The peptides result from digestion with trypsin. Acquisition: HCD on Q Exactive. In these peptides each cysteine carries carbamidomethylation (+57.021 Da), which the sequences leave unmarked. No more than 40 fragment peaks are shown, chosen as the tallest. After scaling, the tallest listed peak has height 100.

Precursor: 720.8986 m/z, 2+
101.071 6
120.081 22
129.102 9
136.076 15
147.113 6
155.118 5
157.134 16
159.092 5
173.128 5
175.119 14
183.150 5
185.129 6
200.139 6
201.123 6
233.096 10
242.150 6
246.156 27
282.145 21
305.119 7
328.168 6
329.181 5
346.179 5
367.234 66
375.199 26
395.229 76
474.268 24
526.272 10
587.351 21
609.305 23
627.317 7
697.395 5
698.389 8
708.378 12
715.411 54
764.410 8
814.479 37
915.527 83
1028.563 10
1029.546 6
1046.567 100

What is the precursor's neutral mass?
The m/z less the proton mass (1.00728), all multiplied by 2, is 1439.783 Da.

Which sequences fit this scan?
[Gln->pyro-Glu]-QVAIMTVQLVEAR [99%]

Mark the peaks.
101.071 immonium Q
157.134 int AI-CO
173.128 int TV-CO
175.119 y1+
185.129 int AI
201.123 int TV
233.096 int MT
242.150 int QL
246.156 y2+
282.145 b3+
328.168 int IMT-H2O
329.181 int TVQ
346.179 int IMT
367.234 a4+
375.199 y3+
395.229 b4+
474.268 y4+
526.272 b5+
587.351 y5+
609.305 b6-H2O+
627.317 b6+
697.395 y6-H2O+
698.389 y6-NH3+
708.378 b7-H2O+
715.411 y6+
814.479 y7+
915.527 y8+
1028.563 y9-H2O+
1029.546 y9-NH3+
1046.567 y9+